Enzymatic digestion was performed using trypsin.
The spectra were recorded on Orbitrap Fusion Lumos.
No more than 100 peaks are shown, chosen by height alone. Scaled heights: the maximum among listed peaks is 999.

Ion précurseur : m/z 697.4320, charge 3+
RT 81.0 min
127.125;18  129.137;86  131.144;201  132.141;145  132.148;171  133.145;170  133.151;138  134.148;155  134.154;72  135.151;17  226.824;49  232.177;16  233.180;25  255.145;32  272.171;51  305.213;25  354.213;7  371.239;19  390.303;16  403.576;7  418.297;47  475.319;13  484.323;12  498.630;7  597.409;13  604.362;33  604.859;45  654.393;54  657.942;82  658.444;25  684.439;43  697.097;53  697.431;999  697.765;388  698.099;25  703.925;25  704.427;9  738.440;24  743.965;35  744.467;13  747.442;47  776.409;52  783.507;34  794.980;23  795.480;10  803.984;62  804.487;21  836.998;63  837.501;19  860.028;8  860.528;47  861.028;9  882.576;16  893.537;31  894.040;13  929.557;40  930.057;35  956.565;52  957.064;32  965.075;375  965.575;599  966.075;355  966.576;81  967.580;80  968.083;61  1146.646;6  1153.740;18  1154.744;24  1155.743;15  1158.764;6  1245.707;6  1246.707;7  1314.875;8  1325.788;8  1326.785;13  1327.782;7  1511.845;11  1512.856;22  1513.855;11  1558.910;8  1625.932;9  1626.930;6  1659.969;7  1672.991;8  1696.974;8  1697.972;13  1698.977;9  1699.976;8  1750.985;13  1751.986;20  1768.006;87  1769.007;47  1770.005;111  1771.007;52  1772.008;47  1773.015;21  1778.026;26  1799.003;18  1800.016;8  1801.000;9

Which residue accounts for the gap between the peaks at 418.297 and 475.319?
Subtraction gives 57.022, which matches the residue mass of glycine (G) (57.021).

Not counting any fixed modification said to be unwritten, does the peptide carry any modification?
Yes, record a TMTpro tag on the N-terminus and a TMTpro tag on K6.

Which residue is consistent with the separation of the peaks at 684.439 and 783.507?
A difference of 99.068 is observed; it matches valine (V), residue mass 99.068.

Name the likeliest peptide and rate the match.
[TMTpro]-LGEGDK[TMTpro]VVSLIVPR
P(correct): 99%

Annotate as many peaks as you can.
127.125 is tag reporter | 129.137 is tag reporter | 131.144 is tag reporter | 132.141 is tag reporter | 132.148 is tag reporter | 133.145 is tag reporter | 133.151 is tag reporter | 134.148 is tag reporter | 134.154 is tag reporter | 135.151 is tag reporter | 255.145 is y2-NH3 | 272.171 is y2 | 305.213 is intact tag | 354.213 is y3-NH3 | 371.239 is y3 | 390.303 is a1 | 418.297 is b1 | 475.319 is b2 | 484.323 is y4 | 597.409 is y5 | 604.362 is b3 | 604.859 is b6 2+ | 654.393 is b7 2+ | 657.942 is y9 2+ | 658.444 is y9 2+ isotope | 684.439 is y6 | 697.431 is precursor 3+ | 697.765 is precursor 3+ isotope | 698.099 is precursor 3+ 2nd isotope | 703.925 is b8 2+ | 704.427 is int(GDK[TMTpro]V) | 738.440 is b9-H2O 2+ | 743.965 is y11 2+ | 744.467 is y11 2+ isotope | 747.442 is b9 2+ | 776.409 is b5 | 783.507 is y7 | 794.980 is b10-H2O 2+ | 795.480 is b10-H2O 2+ isotope | 803.984 is b10 2+ | 804.487 is b10 2+ isotope | 836.998 is y13 2+ | 837.501 is y13 2+ isotope | 860.528 is b11 2+ | 861.028 is b11 2+ isotope | 882.576 is y8 | 1314.875 is y9 | 1672.991 is y13

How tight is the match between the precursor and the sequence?
With a calculated m/z of 697.4325, the error comes to -0.7 ppm.

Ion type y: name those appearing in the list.
y2, y3, y4, y5, y6, y7, y8, y9, y11 and y13.

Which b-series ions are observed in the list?
b1, b2, b3, b5, b6, b7, b8, b9, b10 and b11.